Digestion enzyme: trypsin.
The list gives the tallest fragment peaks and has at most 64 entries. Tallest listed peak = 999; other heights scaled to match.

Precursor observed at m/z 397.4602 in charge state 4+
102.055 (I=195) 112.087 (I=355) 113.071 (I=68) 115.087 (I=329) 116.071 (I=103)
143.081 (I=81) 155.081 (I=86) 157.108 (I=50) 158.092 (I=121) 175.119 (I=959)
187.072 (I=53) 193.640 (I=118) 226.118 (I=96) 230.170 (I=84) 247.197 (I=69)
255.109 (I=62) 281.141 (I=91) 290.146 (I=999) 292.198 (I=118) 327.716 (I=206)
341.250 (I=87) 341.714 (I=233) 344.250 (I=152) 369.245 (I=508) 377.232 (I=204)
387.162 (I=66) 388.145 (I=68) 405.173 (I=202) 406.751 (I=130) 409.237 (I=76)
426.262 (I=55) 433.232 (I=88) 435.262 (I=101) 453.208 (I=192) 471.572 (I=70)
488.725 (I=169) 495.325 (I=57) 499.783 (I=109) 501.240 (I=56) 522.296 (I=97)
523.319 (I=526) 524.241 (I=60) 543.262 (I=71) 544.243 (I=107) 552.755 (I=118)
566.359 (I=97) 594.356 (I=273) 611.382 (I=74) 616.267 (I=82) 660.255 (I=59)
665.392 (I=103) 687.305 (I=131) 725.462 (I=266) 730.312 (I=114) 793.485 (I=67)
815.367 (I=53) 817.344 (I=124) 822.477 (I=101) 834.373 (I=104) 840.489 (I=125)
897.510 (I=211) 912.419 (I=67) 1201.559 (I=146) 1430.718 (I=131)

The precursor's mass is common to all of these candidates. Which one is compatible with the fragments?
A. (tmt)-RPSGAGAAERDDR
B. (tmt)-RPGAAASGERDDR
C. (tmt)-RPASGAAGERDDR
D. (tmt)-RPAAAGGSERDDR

B. b and y ion matches: 10 for A, 18 for B, 11 for C and 12 for D.

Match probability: 99%
Ions assigned:
102.06 imm. E
112.09 imm. R-NH3
115.09 AA-CO internal
143.08 AA internal
155.08 PG internal
157.11 y1-H2O
158.09 y1-NH3
175.12 y1
187.07 GE internal
193.64 b1^2
226.12 PGA internal
230.17 intact tag
281.14 y4^2
290.15 y2
341.71 b5^2
377.23 b6^2
387.16 y3-H2O
388.15 y3-NH3
405.17 y3
433.23 b11^3
453.21 y8^2
471.57 b12^3
488.73 y9^2
523.32 b3-NH3
524.24 y10^2
543.26 y4-H2O
544.24 y4-NH3
552.76 y11^2
594.36 b4-NH3
611.38 b4
665.39 b5-NH3
730.31 y6-NH3
817.34 y7-NH3
822.48 b7-H2O
834.37 y7
840.49 b7
897.51 b8
1201.56 y12